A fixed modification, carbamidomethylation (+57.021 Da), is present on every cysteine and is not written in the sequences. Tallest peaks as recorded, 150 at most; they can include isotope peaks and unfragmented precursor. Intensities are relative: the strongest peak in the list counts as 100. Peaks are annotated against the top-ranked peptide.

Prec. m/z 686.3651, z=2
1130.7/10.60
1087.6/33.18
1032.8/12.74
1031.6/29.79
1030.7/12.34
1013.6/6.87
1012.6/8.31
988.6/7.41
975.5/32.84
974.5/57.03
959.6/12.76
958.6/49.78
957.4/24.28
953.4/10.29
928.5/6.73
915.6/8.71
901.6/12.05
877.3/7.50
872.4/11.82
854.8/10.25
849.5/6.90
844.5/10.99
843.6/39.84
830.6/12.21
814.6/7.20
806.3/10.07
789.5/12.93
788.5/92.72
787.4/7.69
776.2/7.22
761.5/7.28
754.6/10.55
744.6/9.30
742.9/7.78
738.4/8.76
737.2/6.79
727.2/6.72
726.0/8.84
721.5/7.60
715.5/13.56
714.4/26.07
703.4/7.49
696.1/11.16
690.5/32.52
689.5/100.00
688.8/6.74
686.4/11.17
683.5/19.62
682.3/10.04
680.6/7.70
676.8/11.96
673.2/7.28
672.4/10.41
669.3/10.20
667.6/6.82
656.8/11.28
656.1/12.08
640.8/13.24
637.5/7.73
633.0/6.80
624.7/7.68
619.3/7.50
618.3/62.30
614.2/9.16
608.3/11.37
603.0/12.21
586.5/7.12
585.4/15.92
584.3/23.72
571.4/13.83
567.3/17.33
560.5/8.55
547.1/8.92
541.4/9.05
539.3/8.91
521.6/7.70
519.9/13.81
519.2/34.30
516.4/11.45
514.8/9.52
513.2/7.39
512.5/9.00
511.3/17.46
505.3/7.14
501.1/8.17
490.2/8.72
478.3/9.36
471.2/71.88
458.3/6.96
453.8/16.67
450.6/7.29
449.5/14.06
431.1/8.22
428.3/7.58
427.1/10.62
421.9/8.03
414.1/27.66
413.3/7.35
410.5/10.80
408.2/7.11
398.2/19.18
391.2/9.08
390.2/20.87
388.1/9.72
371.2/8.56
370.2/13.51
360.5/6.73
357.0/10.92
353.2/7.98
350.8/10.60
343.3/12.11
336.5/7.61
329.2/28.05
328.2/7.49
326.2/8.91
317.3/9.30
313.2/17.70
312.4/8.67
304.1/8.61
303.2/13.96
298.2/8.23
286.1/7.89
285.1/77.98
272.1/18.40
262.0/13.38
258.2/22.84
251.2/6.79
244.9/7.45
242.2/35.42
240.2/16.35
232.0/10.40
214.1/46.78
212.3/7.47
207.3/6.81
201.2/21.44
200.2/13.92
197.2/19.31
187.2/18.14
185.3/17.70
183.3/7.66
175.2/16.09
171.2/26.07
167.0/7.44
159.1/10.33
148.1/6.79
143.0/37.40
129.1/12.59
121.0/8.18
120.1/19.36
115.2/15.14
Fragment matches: [(689.5, "y(7)"), (788.5, "y(8)"), (285.1, "b(3)"), (471.2, "b(5)"), (618.3, "y(6)"), (958.6, "y(10)"), (214.1, "b(2)"), (143.0, "b(1)"), (519.2, "y(5)"), (1087.6, "y(11)"), (690.5, "y(7) isotope"), (414.1, "b(4)"), (584.3, "b(6)"), (390.2, "y(4)"), (683.5, "b(7)"), (175.2, "y(1)"), (115.2, "a(1)"), (303.2, "y(3)"), (789.5, "y(8) isotope"), (959.6, "y(10) isotope"), (901.6, "y(9)"), (232.0, "y(2)"), (619.3, "y(6) isotope")]
Possible sequences:
- [Carbamyl]-VAAEGLVAVESAGR (probable)
Elemental formula: C57H98N18O21; Monoisotopic mass: 1370.7154 Da; Error: +0.2 ppm; Intensity explained: 35%; Cleavages seen: 13 of 13; From protein: Elongation factor Ts (tsf, A9W4G4); Measured neutral mass: 1370.716 Da

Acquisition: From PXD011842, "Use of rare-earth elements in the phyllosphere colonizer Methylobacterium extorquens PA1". The sample under study is from Methylorubrum extorquens PA1. Sample conditions: strain: PA1; material: bacterial cells. Digested with trypsin. Instrument: Orbitrap Fusion; fragmentation: HCD. Fragments were measured at unit resolution, so match them within 0.5 m/z.